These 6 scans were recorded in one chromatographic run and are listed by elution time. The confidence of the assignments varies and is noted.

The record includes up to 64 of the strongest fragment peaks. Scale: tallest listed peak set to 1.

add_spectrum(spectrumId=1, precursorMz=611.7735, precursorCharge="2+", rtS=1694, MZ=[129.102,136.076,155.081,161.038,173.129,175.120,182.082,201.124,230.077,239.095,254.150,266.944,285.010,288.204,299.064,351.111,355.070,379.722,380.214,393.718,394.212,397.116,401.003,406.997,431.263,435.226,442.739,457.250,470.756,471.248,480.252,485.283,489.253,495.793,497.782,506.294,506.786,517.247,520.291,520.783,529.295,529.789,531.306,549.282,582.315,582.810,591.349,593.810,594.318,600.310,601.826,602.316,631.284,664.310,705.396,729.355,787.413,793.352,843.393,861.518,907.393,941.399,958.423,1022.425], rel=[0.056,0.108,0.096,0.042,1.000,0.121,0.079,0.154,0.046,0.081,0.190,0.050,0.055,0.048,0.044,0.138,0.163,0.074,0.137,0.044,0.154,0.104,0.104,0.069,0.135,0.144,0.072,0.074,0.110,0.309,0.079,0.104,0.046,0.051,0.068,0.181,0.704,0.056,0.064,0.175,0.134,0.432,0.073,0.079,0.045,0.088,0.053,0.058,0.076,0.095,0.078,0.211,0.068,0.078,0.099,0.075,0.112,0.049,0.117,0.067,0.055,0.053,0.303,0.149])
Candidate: SIDNEDNM(+15.99)LR
Confidence: 0.95
Other candidates: none
Mods: oxidation on M8
Observed mass: 1221.532 Da
Fragment ions:
y1: 175.120
y2: 288.204
y4: 549.282
y5: 664.310
y6: 793.352
y7: 907.393
y8: 1022.425
b2: 201.124
y4-CH4SO: 485.283
y5-CH4SO: 600.310
y6-CH4SO: 729.355
y7-CH4SO: 843.393
y8-CH4SO: 958.423
a2: 173.129

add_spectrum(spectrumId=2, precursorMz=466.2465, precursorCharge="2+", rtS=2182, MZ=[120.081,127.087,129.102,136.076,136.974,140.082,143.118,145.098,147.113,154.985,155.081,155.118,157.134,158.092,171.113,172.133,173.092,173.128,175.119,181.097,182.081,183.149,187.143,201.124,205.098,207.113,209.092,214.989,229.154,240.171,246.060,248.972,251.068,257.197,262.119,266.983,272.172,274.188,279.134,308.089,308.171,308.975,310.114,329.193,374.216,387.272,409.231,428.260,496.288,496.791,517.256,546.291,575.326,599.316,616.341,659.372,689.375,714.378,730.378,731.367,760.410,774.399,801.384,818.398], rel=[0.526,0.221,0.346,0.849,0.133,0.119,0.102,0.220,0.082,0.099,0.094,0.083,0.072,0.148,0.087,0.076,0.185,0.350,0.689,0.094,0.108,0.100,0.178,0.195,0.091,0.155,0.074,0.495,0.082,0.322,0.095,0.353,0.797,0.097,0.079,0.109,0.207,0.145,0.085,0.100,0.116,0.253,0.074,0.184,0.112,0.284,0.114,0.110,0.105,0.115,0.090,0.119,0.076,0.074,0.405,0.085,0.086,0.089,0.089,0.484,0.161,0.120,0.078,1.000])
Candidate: LSDNDLVR
Confidence: 0.95
Other candidates: none
Mods: none
Observed mass: 930.478 Da
Fragment ions:
y1: 175.119
y2: 274.188
y3: 387.272
y5: 616.341
y6: 731.367
y7: 818.398
b2: 201.124
y1-NH3: 158.092
y5-NH3: 599.316
a2: 173.128

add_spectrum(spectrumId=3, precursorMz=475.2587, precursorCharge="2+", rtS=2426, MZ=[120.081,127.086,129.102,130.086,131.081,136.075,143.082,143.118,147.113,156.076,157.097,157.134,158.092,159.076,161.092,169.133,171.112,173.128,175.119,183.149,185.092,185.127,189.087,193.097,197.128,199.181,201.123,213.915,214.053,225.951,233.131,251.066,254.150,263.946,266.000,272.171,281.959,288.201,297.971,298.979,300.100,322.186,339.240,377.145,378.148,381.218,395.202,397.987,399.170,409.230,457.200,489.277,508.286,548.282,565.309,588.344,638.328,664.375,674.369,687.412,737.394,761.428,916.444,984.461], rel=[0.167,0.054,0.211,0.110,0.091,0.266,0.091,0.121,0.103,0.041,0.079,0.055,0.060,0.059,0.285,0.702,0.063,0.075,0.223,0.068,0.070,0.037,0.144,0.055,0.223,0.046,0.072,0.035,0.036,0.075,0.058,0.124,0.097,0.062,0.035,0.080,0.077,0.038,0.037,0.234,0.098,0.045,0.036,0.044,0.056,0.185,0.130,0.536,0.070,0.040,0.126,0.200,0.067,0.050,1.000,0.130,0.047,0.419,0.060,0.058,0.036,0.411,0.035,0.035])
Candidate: TSPVGLGYR
Confidence: 0.95
Other candidates: none
Mods: none
Observed mass: 948.503 Da
Fragment ions:
y1: 175.119
y3: 395.202
y4: 508.286
y5: 565.309
y6: 664.375
y7: 761.428
y7²⁺: 381.218
b2: 189.087
y1-NH3: 158.092
y5-NH3: 548.282
a2: 161.092
PVG internal: 254.150
immonium Y: 136.075

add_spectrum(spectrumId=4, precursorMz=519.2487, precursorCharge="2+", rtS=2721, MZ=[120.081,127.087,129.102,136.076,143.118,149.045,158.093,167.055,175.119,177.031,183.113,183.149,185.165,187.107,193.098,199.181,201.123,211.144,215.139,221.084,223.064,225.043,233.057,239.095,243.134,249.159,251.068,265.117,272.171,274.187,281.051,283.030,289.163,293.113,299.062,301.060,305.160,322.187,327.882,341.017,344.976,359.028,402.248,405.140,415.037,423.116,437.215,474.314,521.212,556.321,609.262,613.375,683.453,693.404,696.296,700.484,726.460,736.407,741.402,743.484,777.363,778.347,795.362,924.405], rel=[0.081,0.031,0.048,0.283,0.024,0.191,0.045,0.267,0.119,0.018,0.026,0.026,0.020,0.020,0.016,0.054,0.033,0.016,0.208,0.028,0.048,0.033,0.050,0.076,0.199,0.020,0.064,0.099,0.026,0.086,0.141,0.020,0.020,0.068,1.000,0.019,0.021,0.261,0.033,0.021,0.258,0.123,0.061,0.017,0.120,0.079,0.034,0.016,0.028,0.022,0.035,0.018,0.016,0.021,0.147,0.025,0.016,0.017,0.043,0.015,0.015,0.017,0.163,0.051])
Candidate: IEVSGDDFR
Confidence: 0.65
Other candidates: LEVSGDDFR - 0.30
Observed mass: 1036.483 Da
Fragment ions, assuming the first:
y1: 175.119
y2: 322.187
y3: 437.215
y5: 609.262
y6: 696.296
y7: 795.362
y8: 924.405
b2: 243.134
y1-NH3: 158.093
y2-NH3: 305.160
a2: 215.139
immonium F: 120.081

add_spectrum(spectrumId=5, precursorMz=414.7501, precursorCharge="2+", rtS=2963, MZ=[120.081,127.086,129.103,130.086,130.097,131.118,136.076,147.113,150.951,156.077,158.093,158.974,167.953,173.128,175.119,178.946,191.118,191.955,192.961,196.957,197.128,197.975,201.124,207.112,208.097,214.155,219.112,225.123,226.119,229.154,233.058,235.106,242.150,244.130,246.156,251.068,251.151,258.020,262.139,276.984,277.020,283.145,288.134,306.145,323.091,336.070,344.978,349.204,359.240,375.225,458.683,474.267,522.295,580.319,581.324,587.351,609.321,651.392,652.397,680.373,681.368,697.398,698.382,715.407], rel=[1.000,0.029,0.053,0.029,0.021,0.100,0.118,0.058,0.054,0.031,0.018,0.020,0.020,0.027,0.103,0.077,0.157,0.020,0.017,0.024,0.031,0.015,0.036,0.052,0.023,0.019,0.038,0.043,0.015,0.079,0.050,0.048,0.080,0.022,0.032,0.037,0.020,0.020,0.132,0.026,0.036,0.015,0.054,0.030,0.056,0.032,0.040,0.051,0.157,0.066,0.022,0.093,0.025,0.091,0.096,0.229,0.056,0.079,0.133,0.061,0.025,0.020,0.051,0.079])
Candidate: IQIDLAR
Confidence: 0.95
Other candidates: none
Mods: none
Observed mass: 827.486 Da
Fragment ions:
y1: 175.119
y2: 246.156
y3: 359.240
y4: 474.267
y5: 587.351
y6: 715.407
b2: 242.150
y1-NH3: 158.093
y6-H2O: 697.398
y6-NH3: 698.382
y6-H2O²⁺: 349.204
b2-NH3: 225.123
a2: 214.155

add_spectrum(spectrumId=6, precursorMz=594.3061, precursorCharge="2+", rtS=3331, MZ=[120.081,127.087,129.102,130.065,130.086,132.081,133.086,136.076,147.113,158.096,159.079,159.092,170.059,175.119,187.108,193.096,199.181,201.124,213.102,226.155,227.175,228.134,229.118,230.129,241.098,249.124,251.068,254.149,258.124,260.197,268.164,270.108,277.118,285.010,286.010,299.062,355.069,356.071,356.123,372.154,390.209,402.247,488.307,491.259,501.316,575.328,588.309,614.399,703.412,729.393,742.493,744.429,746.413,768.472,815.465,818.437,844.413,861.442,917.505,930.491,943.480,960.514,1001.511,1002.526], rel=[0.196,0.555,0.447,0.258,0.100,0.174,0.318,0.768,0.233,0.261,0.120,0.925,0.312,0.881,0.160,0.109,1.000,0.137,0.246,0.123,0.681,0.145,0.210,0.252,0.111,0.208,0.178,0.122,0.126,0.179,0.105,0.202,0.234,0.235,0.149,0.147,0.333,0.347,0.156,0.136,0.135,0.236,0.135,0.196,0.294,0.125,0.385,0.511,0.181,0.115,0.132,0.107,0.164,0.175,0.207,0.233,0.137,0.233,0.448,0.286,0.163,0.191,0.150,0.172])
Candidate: WADAGQADLLK
Confidence: 0.98
Other candidates: none
Mods: none
Observed mass: 1186.598 Da
Fragment ions:
y1: 147.113
y2: 260.197
y4: 488.307
y7: 744.429
y8: 815.465
y9: 930.491
b2: 258.124
y1-H2O: 129.102
y1-NH3: 130.086
a2: 230.129
immonium W: 159.092

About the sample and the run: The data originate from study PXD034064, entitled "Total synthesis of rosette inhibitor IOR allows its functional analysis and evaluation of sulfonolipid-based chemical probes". The study examines the function and protein binding partners of the bacterial sulfonolipid IOR-1A, an inhibitor of rosette formation in the choanoflagellate Salpingoeca rosetta. Synthetic photoaffinity IOR probes were applied to live cells or lysates of S. rosetta and of the bacteria Algoriphagus machipongonensis and Echinicola pacifica. After UV crosslinking, probe-bound proteins were enriched and identified by chemical proteomics. Photoaffinity probe (7.5 µM) labelling with UV crosslinking, then click chemistry to biotin-TAMRA. Streptavidin enrichment with on-bead trypsin/Lys-C digestion, or in-gel digestion. Nano-LC on a 50 cm C18 column, DDA on Q Exactive Plus/HF. Digest: trypsin.